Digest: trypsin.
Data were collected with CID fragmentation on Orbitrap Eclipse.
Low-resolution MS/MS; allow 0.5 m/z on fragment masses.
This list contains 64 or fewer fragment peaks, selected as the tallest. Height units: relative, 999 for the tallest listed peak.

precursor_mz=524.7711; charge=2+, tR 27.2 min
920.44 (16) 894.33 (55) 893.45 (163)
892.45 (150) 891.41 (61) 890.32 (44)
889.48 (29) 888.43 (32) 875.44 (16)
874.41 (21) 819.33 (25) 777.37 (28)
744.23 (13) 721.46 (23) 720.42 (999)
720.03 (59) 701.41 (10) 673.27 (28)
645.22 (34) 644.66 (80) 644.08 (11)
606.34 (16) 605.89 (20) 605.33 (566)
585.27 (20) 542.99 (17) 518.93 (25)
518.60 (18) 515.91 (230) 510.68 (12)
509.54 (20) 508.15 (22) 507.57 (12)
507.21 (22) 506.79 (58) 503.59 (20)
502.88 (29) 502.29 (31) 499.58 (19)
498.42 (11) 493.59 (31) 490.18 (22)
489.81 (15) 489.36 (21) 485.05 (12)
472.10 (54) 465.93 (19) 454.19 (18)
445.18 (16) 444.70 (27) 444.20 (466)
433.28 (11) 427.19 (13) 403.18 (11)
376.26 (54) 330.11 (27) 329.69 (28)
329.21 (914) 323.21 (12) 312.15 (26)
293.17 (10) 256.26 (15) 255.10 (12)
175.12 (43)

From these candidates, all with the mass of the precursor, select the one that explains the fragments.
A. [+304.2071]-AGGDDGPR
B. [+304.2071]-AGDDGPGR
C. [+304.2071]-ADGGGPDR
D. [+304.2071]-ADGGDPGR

Option A, [+304.2071]-AGGDDGPR. Matches among the b and y ions: 11 for A, 7 for B, 6 for C and 8 for D.

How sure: 99%
Matched peaks:
mz,ion
175.12,y1
312.15,y3-NH3
329.21,y3
376.26,b1
444.20,y4
490.18,b3
515.91,precursor-H2O²⁺
605.33,b4
673.27,y7
720.42,b5
721.46,b5 isotope
777.37,b6
874.41,b7